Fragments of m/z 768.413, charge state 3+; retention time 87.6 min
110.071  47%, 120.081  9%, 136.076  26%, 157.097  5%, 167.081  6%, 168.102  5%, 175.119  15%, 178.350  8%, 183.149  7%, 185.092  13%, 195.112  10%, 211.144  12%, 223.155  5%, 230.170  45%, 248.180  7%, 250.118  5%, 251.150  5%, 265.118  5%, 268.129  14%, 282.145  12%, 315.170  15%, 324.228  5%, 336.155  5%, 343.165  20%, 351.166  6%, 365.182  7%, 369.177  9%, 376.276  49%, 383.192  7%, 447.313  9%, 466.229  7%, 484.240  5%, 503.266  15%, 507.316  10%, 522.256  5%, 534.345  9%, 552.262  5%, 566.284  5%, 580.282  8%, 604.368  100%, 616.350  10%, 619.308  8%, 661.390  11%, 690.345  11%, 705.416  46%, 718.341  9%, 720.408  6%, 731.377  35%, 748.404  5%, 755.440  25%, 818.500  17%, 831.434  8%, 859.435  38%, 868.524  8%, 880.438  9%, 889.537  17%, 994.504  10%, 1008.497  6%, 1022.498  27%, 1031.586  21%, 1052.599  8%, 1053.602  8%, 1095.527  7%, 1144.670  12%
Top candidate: [TMT6plex]-SGELDQYHLYLPLIQER
Certainty: very high
Monoisotopic mass: 2302.2160 Da
Backbone bonds with an ion: 10 of 16
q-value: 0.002
Precursor neutral mass: 2302.217 Da
Specificity: one end was not made by the enzyme
Residues whose order the peaks leave open: S1-E3, P12-E16
Fragment annotation:
- 110.071: immonium H
- 136.076: immonium Y
- 175.119: y1
- 230.170: whole tag
- 324.228: internal LPL
- 503.266: b3
- 580.282: b8^2
- 616.350: b4
- 731.377: b5
- 755.440: y6
- 831.434: a6
- 859.435: b6
- 868.524: y7
- 994.504: a7
- 1022.498: b7
- 1031.586: y8
- 1144.670: y9

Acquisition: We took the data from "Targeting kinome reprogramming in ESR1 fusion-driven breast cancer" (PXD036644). The study covers Homo sapiens and Mus musculus. Recorded for this sample: material: patient-derived xenograft tumor; clinical group: ER-positive breast cancer; fraction: 04. The peptides come from proteins digested with trypsin. The measurements used LTQ Orbitrap as the mass spectrometer and HCD for fragmentation.